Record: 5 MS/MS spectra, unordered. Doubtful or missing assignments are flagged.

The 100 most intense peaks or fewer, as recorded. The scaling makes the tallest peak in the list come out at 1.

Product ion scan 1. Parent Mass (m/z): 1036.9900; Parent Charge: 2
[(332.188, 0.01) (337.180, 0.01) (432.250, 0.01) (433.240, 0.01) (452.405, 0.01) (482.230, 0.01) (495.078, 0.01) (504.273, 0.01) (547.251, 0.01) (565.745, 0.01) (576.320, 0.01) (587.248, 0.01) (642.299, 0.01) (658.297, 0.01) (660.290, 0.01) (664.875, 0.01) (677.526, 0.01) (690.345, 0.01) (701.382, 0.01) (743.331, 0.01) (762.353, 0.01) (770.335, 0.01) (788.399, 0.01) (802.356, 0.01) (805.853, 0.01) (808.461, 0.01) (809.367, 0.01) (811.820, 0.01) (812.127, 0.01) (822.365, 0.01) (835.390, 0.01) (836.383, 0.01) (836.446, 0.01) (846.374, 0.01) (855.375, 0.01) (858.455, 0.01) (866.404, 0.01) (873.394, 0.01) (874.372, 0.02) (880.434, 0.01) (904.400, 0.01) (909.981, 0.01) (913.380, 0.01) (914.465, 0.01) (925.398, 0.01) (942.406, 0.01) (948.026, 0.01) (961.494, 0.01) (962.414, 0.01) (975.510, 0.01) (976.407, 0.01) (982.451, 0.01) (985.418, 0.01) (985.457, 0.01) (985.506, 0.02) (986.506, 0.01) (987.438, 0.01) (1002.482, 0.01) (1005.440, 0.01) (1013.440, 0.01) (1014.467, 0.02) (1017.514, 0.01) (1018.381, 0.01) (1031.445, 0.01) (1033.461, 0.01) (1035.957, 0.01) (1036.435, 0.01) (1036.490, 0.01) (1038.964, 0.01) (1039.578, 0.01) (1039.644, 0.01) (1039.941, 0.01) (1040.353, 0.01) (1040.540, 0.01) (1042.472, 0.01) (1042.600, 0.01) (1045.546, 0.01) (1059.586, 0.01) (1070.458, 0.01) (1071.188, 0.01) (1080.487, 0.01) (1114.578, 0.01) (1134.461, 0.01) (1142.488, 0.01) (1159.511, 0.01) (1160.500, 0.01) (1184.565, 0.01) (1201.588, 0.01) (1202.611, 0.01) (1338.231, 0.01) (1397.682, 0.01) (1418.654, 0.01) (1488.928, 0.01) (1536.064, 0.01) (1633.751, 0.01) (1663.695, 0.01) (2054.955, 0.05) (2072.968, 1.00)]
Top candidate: APC(cam)VSE(me)SQSAGAGPANAATQGK
Confidence: doubtful, 35%
Close rivals: none in contention
Ion assignments:
332.188: y3
433.240: y4
504.273: y5
658.297: b6
855.375: b8-H2O
873.394: b8
914.465: y10
942.406: b9-H2O
985.506: y11
986.506: y11 isotope
1013.440: b10-H2O
1031.445: b10
1070.458: b11-H2O
1142.488: b12-NH3
1159.511: b12
1397.682: y16-H2O
2072.968: precursor

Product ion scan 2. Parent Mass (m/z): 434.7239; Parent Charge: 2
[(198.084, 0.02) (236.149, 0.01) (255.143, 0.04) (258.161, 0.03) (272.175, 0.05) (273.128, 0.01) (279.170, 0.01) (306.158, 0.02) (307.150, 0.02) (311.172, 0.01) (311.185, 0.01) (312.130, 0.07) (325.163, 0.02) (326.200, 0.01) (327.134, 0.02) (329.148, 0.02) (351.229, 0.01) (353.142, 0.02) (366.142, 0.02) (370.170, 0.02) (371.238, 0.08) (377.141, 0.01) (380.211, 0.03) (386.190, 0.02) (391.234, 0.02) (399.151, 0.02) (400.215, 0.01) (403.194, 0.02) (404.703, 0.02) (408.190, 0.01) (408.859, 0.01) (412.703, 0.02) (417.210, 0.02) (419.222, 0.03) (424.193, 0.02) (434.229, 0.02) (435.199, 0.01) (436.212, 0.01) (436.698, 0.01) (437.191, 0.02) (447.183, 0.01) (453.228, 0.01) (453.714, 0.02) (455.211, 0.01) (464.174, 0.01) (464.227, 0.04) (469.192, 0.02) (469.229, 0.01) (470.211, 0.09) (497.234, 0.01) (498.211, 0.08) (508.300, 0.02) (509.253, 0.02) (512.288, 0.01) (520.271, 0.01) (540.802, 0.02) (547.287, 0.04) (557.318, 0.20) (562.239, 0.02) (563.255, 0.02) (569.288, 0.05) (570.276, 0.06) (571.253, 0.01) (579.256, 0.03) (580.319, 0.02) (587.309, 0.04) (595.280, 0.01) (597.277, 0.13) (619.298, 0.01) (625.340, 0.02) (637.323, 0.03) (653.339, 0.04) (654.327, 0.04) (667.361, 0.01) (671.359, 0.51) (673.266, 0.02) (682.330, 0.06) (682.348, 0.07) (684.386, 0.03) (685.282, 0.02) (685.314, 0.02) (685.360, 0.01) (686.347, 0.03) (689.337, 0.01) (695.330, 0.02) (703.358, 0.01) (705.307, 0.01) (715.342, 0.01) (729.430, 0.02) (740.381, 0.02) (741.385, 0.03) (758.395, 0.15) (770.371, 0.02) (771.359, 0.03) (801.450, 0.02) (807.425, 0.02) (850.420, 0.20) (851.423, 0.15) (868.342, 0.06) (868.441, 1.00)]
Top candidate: QS(-h2o)NWVPR
Confidence: tentative, 45%
Close rivals: none in contention
Ion assignments:
198.084: b2
255.143: y2-NH3
272.175: y2
312.130: b3
371.238: y3
470.211: a4
498.211: b4
557.318: y4
579.256: b5-H2O
597.277: b5
654.327: y5-NH3
671.359: y5
740.381: y6
868.441: precursor

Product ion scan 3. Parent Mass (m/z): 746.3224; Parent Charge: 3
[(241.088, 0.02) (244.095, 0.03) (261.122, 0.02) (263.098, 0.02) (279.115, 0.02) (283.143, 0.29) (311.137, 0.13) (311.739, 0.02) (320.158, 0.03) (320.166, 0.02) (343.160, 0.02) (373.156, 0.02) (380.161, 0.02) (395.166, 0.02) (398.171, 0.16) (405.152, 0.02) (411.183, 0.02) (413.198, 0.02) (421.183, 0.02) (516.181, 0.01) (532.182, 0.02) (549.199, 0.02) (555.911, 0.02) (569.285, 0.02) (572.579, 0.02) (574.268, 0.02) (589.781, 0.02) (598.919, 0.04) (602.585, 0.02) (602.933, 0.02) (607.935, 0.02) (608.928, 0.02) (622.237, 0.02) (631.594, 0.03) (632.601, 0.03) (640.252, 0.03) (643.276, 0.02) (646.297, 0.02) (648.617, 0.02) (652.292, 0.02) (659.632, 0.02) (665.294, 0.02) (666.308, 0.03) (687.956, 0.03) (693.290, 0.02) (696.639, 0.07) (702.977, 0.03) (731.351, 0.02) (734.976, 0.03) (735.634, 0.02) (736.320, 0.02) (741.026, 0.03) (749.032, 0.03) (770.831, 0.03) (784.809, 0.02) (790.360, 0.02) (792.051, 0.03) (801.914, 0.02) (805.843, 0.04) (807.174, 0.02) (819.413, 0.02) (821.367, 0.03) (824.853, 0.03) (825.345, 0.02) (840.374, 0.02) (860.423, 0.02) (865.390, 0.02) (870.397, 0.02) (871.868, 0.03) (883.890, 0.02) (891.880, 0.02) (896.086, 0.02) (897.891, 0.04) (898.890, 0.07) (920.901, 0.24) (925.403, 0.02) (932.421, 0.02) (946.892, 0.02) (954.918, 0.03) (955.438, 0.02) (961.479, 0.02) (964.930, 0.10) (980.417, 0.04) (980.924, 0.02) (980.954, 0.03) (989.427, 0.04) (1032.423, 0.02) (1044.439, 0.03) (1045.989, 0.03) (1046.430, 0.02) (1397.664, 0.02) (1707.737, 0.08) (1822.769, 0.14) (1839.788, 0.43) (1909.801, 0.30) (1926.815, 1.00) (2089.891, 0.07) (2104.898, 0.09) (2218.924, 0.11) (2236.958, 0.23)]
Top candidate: FYSPGTC(cam)HLGSSLHSGC(cam)QQN
Confidence: tentative, 55%
Close rivals: none in contention
Ion assignments:
244.095: y2-NH3
261.122: y2
283.143: a2
311.137: b2
343.160: internal SPGT
380.161: b3-H2O
398.171: b3
411.183: internal C(cam)HL
532.182: y4-NH3
549.199: y4
871.868: y16++
925.403: y8-H2O
954.918: y18-H2O++
980.417: b18-NH3++
980.924: b18-NH3++ isotope
1044.439: b19-NH3++
1822.769: y17-NH3
1839.788: y17
1909.801: y18-NH3
1926.815: y18
2089.891: y19
2104.898: b19
2236.958: precursor

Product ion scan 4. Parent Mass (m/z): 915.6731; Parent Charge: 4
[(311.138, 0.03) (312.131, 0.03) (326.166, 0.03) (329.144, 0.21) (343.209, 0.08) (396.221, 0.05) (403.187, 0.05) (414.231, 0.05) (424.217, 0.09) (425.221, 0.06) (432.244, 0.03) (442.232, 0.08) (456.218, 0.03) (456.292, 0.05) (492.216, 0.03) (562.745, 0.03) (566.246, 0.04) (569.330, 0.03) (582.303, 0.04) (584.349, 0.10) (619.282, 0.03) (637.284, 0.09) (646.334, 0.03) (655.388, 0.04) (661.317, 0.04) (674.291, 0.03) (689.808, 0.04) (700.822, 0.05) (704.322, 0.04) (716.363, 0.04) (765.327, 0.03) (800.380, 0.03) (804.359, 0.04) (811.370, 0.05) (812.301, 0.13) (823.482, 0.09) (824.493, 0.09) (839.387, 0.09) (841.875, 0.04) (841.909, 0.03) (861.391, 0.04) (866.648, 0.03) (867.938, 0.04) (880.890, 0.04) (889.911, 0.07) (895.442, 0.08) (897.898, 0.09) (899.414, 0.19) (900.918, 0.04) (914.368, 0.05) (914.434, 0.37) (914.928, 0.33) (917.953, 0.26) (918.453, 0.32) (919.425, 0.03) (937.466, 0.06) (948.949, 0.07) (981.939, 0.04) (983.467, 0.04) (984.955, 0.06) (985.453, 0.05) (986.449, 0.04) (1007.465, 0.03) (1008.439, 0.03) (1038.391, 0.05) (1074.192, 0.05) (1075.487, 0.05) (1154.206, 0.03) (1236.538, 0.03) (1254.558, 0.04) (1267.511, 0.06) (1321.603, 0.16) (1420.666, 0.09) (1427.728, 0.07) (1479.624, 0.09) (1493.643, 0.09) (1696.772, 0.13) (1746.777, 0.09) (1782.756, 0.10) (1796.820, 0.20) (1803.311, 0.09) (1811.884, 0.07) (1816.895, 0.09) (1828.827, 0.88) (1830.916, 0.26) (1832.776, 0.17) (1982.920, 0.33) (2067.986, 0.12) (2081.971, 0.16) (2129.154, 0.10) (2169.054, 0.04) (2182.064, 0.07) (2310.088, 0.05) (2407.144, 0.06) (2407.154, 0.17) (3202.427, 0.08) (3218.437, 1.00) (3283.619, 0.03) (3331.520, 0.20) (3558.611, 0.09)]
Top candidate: EAQLPSC(cam)HSNEPEVVSVTTC(pam)VPQHEDAPDTSPK
Confidence: tentative, 40%
Close rivals: none in contention
Ion assignments:
311.138: b3-H2O
329.144: b3
414.231: y4-H2O
424.217: b4-H2O
432.244: y4
442.232: b4
562.745: b10++
661.317: y12++
839.387: b15++
889.911: y16-H2O++
1321.603: y12
1420.666: y13
1479.624: b13
1746.777: b16-H2O
1796.820: y16
1982.920: y18
2081.971: y19
2310.088: y21
2407.144: y22
3218.437: y29
3331.520: y30

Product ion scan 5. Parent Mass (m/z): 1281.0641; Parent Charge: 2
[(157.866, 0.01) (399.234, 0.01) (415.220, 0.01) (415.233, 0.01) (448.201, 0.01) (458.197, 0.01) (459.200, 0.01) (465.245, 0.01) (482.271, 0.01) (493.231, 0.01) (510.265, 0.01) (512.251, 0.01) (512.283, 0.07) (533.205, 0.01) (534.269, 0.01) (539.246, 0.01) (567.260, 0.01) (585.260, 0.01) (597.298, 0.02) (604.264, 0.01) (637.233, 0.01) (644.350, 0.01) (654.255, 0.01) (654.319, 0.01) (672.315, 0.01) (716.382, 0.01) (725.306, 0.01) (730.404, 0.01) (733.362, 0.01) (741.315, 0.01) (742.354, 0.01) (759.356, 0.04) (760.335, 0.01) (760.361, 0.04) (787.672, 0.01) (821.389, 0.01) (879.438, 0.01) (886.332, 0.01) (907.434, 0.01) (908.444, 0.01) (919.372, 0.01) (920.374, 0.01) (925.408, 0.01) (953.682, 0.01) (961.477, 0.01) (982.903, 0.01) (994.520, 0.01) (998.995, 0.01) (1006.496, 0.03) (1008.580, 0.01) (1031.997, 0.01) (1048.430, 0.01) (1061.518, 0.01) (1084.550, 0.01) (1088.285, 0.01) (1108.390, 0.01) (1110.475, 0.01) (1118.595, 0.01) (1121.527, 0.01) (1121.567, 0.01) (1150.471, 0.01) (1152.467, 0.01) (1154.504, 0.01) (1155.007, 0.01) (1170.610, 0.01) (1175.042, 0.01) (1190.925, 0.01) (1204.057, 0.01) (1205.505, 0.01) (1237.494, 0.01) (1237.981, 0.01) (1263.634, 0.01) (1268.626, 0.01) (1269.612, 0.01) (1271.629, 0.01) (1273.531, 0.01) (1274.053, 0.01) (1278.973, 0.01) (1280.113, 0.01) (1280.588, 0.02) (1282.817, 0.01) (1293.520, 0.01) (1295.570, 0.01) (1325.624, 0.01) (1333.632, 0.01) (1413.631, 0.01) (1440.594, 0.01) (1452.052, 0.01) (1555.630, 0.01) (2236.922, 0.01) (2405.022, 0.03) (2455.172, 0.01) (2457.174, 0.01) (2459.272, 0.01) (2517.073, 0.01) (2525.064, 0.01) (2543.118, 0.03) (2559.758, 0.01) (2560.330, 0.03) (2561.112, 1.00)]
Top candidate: (cam)-VPAGQSYFVDFGSTEC(cam)SC(cam)PPGGGK
Confidence: tentative, 40%
Close rivals: none in contention
Ion assignments:
415.233: y5
482.271: a5
493.231: b5-NH3
510.265: b5
512.283: y6
597.298: b6
672.315: y7
742.354: b7-H2O
759.356: y8
760.361: y8 isotope
879.438: a8
907.434: b8
908.444: b8 isotope
919.372: y9
920.374: y9 isotope
982.903: y18++
1006.496: b9
1048.430: y10
1110.475: y21-NH3++
1121.527: b10
1154.504: y22++
1155.007: y22++ isotope
1293.520: y13
1325.624: b12
1440.594: y14
1555.630: y15
2236.922: y21
2405.022: y23
2561.112: precursor

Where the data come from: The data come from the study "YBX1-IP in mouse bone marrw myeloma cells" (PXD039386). Sample species: Mus musculus. Sample conditions: material: bone marrow myeloma cells; treatment: immunoprecipitation with anti-YBX1 antibody; extract: YBX1 immunoprecipitate, in-gel trypsin digest. Protein digestion was performed with trypsin. Instrument used: Q Exactive HF. Fragmentation used: CID.